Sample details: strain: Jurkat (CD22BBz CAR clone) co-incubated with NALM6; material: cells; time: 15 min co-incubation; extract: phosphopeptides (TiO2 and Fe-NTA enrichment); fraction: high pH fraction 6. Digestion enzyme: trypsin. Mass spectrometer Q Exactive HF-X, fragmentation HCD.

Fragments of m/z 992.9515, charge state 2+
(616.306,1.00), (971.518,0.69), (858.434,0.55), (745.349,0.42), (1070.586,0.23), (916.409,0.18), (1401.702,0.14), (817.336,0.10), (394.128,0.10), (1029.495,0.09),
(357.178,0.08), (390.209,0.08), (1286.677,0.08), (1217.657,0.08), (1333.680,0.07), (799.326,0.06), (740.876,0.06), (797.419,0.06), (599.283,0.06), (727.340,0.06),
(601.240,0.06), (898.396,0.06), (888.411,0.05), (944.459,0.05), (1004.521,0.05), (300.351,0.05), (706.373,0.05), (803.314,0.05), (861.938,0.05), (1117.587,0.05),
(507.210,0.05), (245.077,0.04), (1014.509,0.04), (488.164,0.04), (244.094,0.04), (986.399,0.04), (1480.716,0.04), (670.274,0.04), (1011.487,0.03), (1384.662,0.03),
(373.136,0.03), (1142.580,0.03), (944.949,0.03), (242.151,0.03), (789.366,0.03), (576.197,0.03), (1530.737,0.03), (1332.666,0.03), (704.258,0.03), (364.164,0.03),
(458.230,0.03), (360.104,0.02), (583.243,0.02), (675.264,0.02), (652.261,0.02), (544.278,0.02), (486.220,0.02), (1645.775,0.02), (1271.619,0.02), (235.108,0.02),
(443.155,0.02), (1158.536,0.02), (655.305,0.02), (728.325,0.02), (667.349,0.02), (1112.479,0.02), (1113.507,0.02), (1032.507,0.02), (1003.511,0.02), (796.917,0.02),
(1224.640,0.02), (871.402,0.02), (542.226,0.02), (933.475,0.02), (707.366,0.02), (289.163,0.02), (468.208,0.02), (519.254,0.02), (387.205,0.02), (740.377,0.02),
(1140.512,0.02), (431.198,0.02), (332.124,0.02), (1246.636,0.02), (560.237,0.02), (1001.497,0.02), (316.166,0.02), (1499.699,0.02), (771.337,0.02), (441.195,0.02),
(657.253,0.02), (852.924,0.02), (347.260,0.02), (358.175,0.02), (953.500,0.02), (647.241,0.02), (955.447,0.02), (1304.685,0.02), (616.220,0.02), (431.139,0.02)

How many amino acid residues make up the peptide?
The peptide has 17 residues.

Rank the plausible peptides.
LGADEDS[Phospho]FVILEPETNR
Posterior probability: 99%

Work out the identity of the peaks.
242.151 (b3), 244.094 (int GAD), 245.077 (int DE), 289.163 (y2), 357.178 (b4), 360.104 (int DED), 373.136 (int GADE), 390.209 (y3), 431.139 (int ADED), 468.208 (b5-H2O), 486.220 (b5), 519.254 (y4), 583.243 (b6-H2O), 599.283 (y5-NH3), 616.306 (y5), 670.274 (b7-H3PO4), 727.340 (y6-H2O), 728.325 (y6-NH3), 745.349 (y6), 817.336 (b8-H3PO4), 858.434 (y7), 916.409 (b9-H3PO4), 953.500 (y8-H2O), 971.518 (y8), 1029.495 (b10-H3PO4), 1070.586 (y9), 1142.580 (b11-H3PO4), 1217.657 (y10), 1271.619 (b12-H3PO4), 1286.677 (y11-H3PO4), 1384.662 (y11), 1401.702 (y12-H3PO4), 1530.737 (y13-H3PO4), 1645.775 (y14-H3PO4)

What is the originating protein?
Claspin (CLSPN, Q9HAW4), residues 510 to 526.

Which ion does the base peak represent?
The ion observed at m/z 616.306 is y5. It represents the last 5 residues (PETNR), charge 1+.